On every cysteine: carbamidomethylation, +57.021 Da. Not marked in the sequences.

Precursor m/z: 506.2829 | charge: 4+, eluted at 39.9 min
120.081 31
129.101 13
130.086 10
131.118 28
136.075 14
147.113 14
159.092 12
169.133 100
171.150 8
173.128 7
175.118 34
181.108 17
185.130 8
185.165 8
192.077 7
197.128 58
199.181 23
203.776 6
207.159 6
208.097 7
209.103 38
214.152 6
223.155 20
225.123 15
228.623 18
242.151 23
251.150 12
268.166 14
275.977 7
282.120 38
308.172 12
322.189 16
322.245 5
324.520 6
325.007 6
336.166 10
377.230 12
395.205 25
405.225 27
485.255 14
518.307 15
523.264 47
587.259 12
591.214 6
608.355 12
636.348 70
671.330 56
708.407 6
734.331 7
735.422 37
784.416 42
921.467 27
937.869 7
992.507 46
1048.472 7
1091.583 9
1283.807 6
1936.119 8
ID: SGHIQLVVPVAHIWYFR
Confidence in the match: secure
Modified residues: none | Chemical formula: C98H144N26O21 | Precursor error: +1.3 ppm | Share of listed intensity explained: 76% | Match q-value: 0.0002 | Observed mass: 2021.102 Da
Ions assigned: {"120.081": "immonium F", "136.075": "immonium Y", "159.092": "immonium W", "169.133": "internal VP-CO", "175.118": "y1", "181.108": "internal AH-CO", "197.128": "internal VP", "209.103": "internal AH", "223.155": "internal HI-CO", "242.151": "internal IQ", "251.150": "internal HI", "268.166": "internal PVA", "282.120": "b3", "308.172": "internal GHI", "322.189": "y2", "336.166": "y4^2", "395.205": "b4", "405.225": "internal PVAH", "485.255": "y3", "518.307": "internal PVAHI", "523.264": "b5", "608.355": "a6", "636.348": "b6", "671.330": "y4", "735.422": "b7", "784.416": "y5", "921.467": "y6", "992.507": "y7", "1091.583": "y8"}

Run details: Digest: trypsin. Measured on Q Exactive HF (HCD).